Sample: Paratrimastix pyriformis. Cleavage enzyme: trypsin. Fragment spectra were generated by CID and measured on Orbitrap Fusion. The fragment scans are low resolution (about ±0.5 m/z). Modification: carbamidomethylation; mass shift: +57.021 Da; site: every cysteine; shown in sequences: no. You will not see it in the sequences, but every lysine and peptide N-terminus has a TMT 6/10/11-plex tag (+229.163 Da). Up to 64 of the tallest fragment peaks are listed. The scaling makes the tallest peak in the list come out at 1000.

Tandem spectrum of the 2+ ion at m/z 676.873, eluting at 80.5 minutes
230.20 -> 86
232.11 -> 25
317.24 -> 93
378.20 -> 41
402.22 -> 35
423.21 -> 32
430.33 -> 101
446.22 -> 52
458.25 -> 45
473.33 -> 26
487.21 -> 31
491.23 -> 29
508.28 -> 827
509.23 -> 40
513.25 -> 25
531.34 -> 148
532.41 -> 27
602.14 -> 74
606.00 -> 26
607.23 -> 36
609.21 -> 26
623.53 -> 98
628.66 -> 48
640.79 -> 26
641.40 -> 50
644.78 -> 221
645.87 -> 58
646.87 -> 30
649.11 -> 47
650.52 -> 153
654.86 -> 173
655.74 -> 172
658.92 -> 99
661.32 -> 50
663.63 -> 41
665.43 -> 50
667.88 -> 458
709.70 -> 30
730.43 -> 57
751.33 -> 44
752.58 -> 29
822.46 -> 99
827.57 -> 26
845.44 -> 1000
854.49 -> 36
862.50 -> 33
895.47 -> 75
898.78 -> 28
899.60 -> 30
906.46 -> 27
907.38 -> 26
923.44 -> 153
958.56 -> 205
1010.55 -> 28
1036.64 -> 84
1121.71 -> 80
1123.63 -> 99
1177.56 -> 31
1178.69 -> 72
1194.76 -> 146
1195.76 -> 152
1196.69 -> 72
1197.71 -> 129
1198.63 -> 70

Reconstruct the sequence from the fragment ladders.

The uncharged mass of the precursor at m/z 676.873 (2+) is 1351.731 Da.

With water plus a proton (19.018) as the starting point, the y ladder from the C-terminus reads:
y2 232.11: +213.09 = a gap that may be G + R, or N + V (this step gives no order)
y4 508.28: +276.17 = a gap that may be E + F, or E + M(+15.99), or L/I + Y (this step gives no order)
y5 623.53: +115.25 = D
y6 751.33: +127.80 = Q
y7 822.46: +71.13 = A
y8 923.44: +100.98 = T
y9 1036.64: +113.20 = L/I
Remainder from the last y ion to MH+: 316.10 = S with the terminal +229.16

The b-ion series, read from the N-terminus, with a start of 1.007 (one proton):
b1 317.24: +316.23 = S with the terminal +229.16
b2 430.33: +113.09 = L/I
b3 531.34: +101.01 = T
b5 730.43: +199.09 = a gap that may be A + Q (this step gives no order)
b6 845.44: +115.01 = D
b7 958.56: +113.12 = L/I
b8 1121.71: +163.15 = Y
b9 1178.69: +56.98 = G
Last b ion to MH+ minus water: 156.04 = R

The match is SITAQDLYGR (calculated mass 1351.730 Da). Telling L from I takes more than these masses.

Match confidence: 99%
Peaks accounted for:
y2	232.11
b1	317.24
y3-NH3	378.20
a2	402.22
b2	430.33
y4-NH3	491.23
y4	508.28
y4 iso1	509.23
b3-H2O	513.25
b3	531.34
b3 iso1	532.41
y5	623.53
parent-H2O++	667.88
b5	730.43
y6	751.33
y7	822.46
b6-H2O	827.57
b6	845.44
y8-NH3	906.46
y8	923.44
b7	958.56
y9	1036.64
b8	1121.71
b9	1178.69